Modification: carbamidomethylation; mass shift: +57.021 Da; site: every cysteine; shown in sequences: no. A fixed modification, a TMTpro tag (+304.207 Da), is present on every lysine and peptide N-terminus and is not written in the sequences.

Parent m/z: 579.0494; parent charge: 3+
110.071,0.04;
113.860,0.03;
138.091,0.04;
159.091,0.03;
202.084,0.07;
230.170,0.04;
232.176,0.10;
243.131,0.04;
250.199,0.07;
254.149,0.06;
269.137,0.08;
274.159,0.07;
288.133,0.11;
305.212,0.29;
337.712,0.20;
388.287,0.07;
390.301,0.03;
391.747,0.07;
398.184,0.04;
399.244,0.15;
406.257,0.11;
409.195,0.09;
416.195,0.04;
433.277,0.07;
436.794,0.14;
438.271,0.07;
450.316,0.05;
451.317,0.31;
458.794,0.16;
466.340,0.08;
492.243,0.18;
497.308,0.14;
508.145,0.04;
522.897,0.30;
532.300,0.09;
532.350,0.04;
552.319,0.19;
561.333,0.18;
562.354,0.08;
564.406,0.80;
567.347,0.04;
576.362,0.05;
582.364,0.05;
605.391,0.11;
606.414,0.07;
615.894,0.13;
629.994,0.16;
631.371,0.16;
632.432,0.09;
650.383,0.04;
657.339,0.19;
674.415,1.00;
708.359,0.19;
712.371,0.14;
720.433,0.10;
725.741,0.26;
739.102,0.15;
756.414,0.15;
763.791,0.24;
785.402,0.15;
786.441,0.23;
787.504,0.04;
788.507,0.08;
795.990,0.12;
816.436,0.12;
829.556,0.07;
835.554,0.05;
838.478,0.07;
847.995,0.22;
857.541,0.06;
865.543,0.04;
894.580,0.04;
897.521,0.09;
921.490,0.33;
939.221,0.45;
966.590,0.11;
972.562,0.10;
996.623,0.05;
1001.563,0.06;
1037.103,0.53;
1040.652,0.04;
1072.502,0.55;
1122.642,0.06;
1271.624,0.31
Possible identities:
- QGAIIIASLIK: 99%
Mods: only the fixed ones
Molecular formula: C68[13C]14H145N15[15N]4O20
Matched intensity: 23%
Backbone bonds with an ion: 7 of 10
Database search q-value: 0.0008
Species: Homo sapiens
Order taken from the database: G2-A3, A7-L9
Ions assigned: cleaved tag = 305.212; b1 = 433.277; y1 = 451.317; b3 = 561.333; y2 = 564.406; b4 = 674.415; b5 = 787.504; y5 = 835.554; b8-H2O = 1040.652

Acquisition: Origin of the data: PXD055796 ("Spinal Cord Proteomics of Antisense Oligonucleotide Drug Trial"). In terms of species, the sample is from Homo sapiens. Recorded for this sample: run type: fraction series; material: spinal cord tissue; extract: high-pH reversed-phase peptide fraction; fraction: 49. Enzyme: trypsin. Instrument used: Orbitrap Astral. Fragmentation used: HCD.